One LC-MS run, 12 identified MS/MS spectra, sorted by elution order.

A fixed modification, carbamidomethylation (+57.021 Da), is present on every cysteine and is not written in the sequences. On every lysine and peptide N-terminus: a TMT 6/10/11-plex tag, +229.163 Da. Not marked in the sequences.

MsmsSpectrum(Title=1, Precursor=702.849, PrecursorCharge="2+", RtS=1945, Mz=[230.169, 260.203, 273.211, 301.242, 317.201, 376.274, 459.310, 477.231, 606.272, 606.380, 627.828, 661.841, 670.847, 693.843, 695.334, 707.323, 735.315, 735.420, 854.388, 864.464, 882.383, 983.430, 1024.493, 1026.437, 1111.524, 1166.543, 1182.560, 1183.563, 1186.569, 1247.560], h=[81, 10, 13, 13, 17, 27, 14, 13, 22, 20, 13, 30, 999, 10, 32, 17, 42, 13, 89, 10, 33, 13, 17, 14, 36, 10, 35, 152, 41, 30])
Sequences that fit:
* SCEEFM(+15.99)K	0.90
Chemical formula: C54[13C]8H99N11[15N]2O19S2 | Matched intensity: 76% | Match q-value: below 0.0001 | Taxon: Felis catus
Labelled peaks:
230.169 whole tag
317.201 b1
376.274 y1
459.310 y2-CH4SO
477.231 b2
606.272 b3
606.380 y3-CH4SO
670.847 precursor-CH4SO 2+
693.843 precursor-H2O 2+
707.323 a4
735.315 b4
735.420 y4-CH4SO
854.388 a5
864.464 y5-CH4SO
882.383 b5
1024.493 y6-CH4SO

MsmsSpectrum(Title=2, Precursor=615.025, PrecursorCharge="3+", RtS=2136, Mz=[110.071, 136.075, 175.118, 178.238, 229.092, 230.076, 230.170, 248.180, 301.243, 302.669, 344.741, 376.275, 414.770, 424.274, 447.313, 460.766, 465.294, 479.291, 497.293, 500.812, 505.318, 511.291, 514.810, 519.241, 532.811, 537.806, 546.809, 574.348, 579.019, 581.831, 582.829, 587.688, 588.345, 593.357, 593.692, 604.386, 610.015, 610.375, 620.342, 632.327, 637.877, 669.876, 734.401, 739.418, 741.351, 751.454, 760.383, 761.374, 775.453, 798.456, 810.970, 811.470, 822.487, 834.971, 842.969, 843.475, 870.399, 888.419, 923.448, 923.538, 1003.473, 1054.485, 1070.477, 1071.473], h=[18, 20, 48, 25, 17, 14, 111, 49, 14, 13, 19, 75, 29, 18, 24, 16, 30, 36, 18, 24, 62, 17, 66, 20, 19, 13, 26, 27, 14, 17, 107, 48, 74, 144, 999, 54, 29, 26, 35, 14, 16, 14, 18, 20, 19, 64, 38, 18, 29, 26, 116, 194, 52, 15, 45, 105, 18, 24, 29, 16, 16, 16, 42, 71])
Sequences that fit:
* KEGM(+15.99)TAFVEK	0.90
Chemical formula: C74[13C]12H142N15[15N]3O23S | Matched intensity: 46% | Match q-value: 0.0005 | Taxon: Felis catus
Labelled peaks:
230.170 whole tag
376.275 y1
460.766 b4 2+
505.318 y2
511.291 b5 2+
537.806 b6-H2O 2+
546.809 b6 2+
593.692 precursor-CH4SO 3+
604.386 y3
620.342 b7 2+
669.876 b8 2+
734.401 b9 2+
751.454 y4
822.487 y5
923.538 y6

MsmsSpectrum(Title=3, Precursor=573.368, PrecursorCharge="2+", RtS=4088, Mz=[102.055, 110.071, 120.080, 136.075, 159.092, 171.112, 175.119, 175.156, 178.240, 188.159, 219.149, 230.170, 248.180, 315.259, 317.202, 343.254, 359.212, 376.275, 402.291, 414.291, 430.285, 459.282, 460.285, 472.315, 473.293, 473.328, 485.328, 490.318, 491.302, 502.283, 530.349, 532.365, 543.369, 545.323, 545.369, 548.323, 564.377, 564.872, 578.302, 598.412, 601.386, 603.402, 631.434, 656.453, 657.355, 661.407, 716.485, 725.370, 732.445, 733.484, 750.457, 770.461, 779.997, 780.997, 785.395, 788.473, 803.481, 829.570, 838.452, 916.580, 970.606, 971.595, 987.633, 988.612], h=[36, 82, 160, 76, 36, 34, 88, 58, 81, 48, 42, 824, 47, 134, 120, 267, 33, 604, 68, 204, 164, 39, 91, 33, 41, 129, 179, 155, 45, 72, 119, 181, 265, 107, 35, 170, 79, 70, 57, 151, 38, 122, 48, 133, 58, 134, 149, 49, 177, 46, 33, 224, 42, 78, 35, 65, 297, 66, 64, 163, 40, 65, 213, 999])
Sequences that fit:
* LAAEGVK	0.95
Chemical formula: C46[13C]8H94N10[15N]2O14 | Matched intensity: 38% | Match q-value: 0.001
Labelled peaks:
102.055 immonium E
230.170 whole tag
315.259 a1
343.254 b1
376.275 y1
414.291 b2
485.328 b3
532.365 y3
661.407 y4
732.445 y5
770.461 b6
803.481 y6

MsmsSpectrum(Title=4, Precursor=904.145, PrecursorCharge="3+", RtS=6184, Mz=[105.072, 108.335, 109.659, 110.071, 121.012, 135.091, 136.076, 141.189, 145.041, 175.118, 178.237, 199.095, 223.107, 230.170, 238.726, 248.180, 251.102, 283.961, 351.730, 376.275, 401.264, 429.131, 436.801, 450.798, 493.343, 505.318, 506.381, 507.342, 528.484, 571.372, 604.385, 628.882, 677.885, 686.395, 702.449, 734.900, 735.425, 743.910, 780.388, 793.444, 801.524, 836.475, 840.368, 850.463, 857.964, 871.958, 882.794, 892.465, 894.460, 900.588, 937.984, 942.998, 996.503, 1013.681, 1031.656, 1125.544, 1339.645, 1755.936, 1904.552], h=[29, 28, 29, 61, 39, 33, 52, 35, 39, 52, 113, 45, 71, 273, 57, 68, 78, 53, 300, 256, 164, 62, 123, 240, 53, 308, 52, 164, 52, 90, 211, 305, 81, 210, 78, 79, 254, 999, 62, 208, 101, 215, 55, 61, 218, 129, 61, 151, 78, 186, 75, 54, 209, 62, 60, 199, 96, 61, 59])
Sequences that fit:
* KDVVIQDDDVECTMVEK	0.99
Chemical formula: C107[13C]12H199N24[15N]3O39S2 | Matched intensity: 74% | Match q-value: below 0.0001
Labelled peaks:
230.170 whole tag
351.730 b2 2+
376.275 y1
401.264 b3 2+
450.798 b4 2+
505.318 y2
507.342 b5 2+
571.372 b6 2+
604.385 y3
628.882 b7 2+
677.885 b8-NH3 2+
686.395 b8 2+
702.449 b2
734.900 b9-H2O 2+
735.425 y4
743.910 b9 2+
793.444 b10 2+
801.524 b3
836.475 y5
840.368 y12-H2O 2+
857.964 b11 2+
900.588 b4
937.984 b12 2+
996.503 y6
1013.681 b5
1125.544 y7
1339.645 y9

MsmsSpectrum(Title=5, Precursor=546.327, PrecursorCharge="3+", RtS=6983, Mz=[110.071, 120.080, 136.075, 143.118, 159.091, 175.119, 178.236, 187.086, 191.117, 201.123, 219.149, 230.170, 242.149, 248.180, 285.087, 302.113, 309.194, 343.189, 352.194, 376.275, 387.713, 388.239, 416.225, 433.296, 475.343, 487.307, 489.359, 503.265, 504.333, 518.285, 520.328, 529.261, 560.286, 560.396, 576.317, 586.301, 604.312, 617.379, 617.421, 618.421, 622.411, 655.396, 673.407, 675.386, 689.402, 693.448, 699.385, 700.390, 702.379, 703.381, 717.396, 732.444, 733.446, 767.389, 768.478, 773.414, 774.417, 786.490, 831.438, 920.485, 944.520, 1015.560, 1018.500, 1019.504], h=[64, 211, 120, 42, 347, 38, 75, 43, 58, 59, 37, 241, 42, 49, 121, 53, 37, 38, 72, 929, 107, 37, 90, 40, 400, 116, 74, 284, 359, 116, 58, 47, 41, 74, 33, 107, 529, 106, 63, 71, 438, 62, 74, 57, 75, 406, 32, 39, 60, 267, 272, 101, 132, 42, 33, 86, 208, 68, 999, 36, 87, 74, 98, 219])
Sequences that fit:
* GTDTVAGIAFVK	0.99
Chemical formula: C69[13C]8H127N15[15N]2O21 | Matched intensity: 58% | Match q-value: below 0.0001 | Taxon: Felis catus
Labelled peaks:
120.080 immonium F
201.123 internal TV
230.170 whole tag
242.149 internal AGI
376.275 y1
388.239 b2
475.343 y2
503.265 b3
576.317 a4
586.301 b4-H2O
604.312 b4
622.411 y3
675.386 a5
693.448 y4
703.381 b5
774.417 b6
831.438 b7
944.520 b8
1015.560 b9

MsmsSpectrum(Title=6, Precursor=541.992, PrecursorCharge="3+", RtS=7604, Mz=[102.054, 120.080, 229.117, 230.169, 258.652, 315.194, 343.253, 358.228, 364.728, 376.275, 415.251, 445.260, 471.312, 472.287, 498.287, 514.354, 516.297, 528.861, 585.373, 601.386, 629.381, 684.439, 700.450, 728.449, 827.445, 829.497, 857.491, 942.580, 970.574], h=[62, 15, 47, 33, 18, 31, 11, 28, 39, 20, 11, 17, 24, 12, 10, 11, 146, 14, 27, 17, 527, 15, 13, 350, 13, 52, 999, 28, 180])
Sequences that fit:
* LQPDGSLVISPLR	0.90
Chemical formula: C70[13C]4H127N18[15N]O21 | Matched intensity: 5% | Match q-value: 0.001 | Taxon: Felis catus
Labelled peaks:
230.169 whole tag
343.253 b1
471.312 b2
472.287 y4
585.373 y5
684.439 y6
827.445 b6

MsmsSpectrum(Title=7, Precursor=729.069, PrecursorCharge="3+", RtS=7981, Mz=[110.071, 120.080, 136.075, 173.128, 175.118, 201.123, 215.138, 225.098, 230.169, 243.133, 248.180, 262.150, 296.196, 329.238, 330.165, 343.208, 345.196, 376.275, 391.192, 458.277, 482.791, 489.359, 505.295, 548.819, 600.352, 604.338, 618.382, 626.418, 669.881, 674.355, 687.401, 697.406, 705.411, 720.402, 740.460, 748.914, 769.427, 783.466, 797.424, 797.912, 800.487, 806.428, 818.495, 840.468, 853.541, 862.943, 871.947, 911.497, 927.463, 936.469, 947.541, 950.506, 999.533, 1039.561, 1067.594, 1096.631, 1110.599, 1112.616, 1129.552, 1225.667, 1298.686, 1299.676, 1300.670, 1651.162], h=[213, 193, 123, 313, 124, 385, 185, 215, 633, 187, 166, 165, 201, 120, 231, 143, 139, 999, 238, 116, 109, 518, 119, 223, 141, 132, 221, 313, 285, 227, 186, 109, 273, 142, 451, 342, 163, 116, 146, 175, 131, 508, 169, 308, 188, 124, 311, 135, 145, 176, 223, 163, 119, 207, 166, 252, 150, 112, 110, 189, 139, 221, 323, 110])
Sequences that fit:
* QFLSLEQAGAAAAQNLPAR	0.99
Chemical formula: C93[13C]4H158N27[15N]O29 | Matched intensity: 24% | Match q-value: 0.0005 | Taxon: Felis catus
Labelled peaks:
120.080 immonium F
175.118 y1
230.169 whole tag
343.208 y3
505.295 b2
618.382 b3
687.401 b4-H2O
705.411 b4
769.427 y7
800.487 b5-H2O
818.495 b5
840.468 y8
911.497 y9
947.541 b6
1039.561 y11
1110.599 y12

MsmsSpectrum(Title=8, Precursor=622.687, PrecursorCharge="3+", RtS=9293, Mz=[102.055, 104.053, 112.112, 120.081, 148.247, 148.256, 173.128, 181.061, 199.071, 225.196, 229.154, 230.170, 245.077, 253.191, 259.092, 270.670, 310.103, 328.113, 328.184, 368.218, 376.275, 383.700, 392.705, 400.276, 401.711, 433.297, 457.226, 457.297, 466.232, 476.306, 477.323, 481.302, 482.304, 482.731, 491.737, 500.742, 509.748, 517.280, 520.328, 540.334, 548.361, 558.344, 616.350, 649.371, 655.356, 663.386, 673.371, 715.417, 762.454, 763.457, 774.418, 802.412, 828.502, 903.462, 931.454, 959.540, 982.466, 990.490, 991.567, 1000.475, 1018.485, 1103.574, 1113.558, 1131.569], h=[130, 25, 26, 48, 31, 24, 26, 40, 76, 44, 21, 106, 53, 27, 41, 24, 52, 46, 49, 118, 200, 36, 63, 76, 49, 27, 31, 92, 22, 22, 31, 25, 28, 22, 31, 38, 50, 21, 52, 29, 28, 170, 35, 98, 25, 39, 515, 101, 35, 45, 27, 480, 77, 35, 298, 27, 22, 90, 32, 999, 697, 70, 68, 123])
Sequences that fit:
* TADVVIMMLDATK	0.90
Chemical formula: C76[13C]8H146N16[15N]2O24S2 | Matched intensity: 11% | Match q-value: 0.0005 | Taxon: Felis catus
Labelled peaks:
104.053 immonium M
230.170 whole tag
376.275 y1
477.323 y2
517.280 b3
548.361 y3
616.350 b4
663.386 y4
715.417 b5
828.502 b6
959.540 b7

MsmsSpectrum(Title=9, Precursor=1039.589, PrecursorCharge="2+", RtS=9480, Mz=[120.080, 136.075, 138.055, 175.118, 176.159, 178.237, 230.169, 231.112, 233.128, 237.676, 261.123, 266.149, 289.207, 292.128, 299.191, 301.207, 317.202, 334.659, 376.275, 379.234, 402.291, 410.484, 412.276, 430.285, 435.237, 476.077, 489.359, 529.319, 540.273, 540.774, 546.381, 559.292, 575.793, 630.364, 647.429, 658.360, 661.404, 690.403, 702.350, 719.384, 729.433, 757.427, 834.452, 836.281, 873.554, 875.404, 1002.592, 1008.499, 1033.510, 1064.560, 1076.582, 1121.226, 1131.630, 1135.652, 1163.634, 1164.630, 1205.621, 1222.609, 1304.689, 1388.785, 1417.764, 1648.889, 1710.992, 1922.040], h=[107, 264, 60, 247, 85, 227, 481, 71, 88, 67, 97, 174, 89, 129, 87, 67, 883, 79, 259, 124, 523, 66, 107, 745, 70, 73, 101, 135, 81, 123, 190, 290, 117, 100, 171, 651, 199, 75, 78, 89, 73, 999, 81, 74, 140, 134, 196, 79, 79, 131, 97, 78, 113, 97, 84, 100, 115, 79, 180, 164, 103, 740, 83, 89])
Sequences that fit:
* SIPYGSLEEVIPYLIR	0.99
Chemical formula: C95[13C]4H157N20[15N]O27 | Matched intensity: 49% | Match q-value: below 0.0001 | Taxon: Felis catus
Labelled peaks:
136.075 immonium Y
175.118 y1
230.169 whole tag
233.128 internal PY-CO
261.123 internal PY
289.207 a1
317.202 b1
402.291 a2
412.276 b2-H2O
430.285 b2
661.404 y5
690.403 b4
834.452 b6
873.554 y7
1002.592 y8
1076.582 b8
1131.630 y9
1205.621 b9
1304.689 b10
1388.785 y12
1417.764 b11
1648.889 y14
Probably co-isolated: AEEVVPPALYQFSQYVCEQTGLK (3+, m/z 1038.88): y1 376.275, y2 489.359, y3 546.381, b3 559.292, y4 647.429, b4 658.360, b5 757.427, y7 1064.560, b9 1135.652

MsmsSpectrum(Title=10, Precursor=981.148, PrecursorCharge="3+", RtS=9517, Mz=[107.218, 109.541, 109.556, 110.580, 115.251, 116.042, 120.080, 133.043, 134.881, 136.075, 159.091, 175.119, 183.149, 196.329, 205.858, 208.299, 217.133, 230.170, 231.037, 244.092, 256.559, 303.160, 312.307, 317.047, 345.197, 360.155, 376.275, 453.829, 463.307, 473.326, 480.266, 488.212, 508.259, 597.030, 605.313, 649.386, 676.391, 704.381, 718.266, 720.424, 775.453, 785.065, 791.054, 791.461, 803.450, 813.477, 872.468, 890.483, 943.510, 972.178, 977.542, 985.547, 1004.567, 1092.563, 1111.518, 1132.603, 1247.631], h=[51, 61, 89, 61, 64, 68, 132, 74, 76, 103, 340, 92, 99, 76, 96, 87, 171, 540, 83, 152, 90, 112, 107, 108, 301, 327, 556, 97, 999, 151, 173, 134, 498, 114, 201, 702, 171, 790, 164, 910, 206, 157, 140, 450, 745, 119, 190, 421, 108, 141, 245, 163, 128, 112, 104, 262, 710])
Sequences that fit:
* DYPVVSIEDPFDQDDWAAWSK	0.99
Chemical formula: C130[13C]8H195N27[15N]2O42 | Matched intensity: 79% | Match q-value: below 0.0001 | Taxon: Felis catus
Labelled peaks:
120.080 immonium F
136.075 immonium Y
159.091 immonium W
230.170 whole tag
244.092 internal DQ
345.197 b1
360.155 internal DPF
376.275 y1
463.307 y2
480.266 a2
488.212 internal PFDQ
508.259 b2
605.313 b3
649.386 y3
676.391 a4
704.381 b4
718.266 internal PFDQDD
720.424 y4
775.453 a5
791.461 y5
803.450 b5
872.468 b6-H2O
890.483 b6
977.542 y6
985.547 b7-H2O
1092.563 y7
1132.603 b8
1247.631 b9

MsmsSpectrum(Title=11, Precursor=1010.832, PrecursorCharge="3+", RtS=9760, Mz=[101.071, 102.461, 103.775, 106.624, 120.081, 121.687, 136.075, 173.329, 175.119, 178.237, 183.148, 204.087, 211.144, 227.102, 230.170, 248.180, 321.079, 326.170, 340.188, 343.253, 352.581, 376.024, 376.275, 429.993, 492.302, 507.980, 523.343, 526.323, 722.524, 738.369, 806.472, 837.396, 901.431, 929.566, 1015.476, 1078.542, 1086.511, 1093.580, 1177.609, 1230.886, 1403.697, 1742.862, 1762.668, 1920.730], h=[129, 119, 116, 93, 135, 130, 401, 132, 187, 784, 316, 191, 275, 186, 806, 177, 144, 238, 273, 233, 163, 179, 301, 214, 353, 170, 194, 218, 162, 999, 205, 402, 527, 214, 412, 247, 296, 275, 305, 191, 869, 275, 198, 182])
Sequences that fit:
* VYMDYNATTPLEPEVIQVMTEAMR	0.90
Chemical formula: C130[13C]4H213N30[15N]O42S3 | Matched intensity: 59% | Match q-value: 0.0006 | Taxon: Felis catus
Labelled peaks:
101.071 immonium Q
136.075 immonium Y
175.119 y1
183.148 internal PL-CO
211.144 internal PL
227.102 internal EP
230.170 whole tag
326.170 internal PEV
340.188 internal PLE
492.302 b2
738.369 b4
837.396 y7
901.431 b5
1015.476 b6
1078.542 y9
1086.511 b7
1177.609 y10
1403.697 y12
1742.862 y15

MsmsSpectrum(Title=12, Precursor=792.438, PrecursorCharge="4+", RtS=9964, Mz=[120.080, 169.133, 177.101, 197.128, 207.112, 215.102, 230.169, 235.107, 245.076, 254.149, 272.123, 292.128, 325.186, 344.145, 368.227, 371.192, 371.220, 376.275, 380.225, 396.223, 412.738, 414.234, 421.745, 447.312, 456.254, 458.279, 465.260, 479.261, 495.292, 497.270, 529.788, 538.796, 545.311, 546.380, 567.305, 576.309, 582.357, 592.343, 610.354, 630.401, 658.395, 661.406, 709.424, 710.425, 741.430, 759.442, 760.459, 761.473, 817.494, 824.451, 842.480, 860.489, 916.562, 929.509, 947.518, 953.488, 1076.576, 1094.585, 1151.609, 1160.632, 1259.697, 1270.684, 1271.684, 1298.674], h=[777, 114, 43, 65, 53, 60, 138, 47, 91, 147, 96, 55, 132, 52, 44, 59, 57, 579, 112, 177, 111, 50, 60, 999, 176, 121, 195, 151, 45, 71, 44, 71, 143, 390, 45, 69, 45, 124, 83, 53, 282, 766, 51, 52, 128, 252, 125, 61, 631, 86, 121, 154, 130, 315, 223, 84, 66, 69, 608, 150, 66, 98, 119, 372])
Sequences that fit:
* LDSLTTSFGFPVGAATLVDEVGVDVAK	0.99
Chemical formula: C138[13C]8H234N30[15N]2O45 | Matched intensity: 82% | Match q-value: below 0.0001 | Taxon: Felis catus
Labelled peaks:
120.080 immonium F
169.133 internal PV-CO
197.128 internal PV
207.112 internal SF-CO
215.102 internal VD
230.169 whole tag
235.107 internal SF
245.076 internal DE
254.149 internal PVG
272.123 internal GVD
292.128 internal SFG
325.186 internal PVGA
344.145 internal VDE
371.192 internal VGVD
376.275 y1
396.223 internal PVGAA
447.312 y2
458.279 b2
497.270 internal PVGAAT
545.311 b3
546.380 y3
630.401 a4
658.395 b4
661.406 y4
741.430 b5-H2O
759.442 b5
817.494 y6
842.480 b6-H2O
860.489 b6
916.562 y7
929.509 b7-H2O
947.518 b7
1076.576 b8-H2O
1094.585 b8
1151.609 b9
1160.632 y9
1259.697 y10
1270.684 a10
1271.684 a10 isotope
1298.674 b10

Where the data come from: Sample source (organism): Felis catus. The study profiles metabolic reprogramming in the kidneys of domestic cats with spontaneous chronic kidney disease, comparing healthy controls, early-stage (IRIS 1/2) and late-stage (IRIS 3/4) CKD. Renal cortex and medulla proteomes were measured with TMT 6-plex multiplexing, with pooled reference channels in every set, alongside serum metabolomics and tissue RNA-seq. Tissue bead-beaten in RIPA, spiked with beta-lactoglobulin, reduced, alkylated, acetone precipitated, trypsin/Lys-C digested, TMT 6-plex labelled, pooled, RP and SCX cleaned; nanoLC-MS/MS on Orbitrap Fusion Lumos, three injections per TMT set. Sample details: material: kidney cortex. The protease here was trypsin. Data were collected on Orbitrap Fusion Lumos.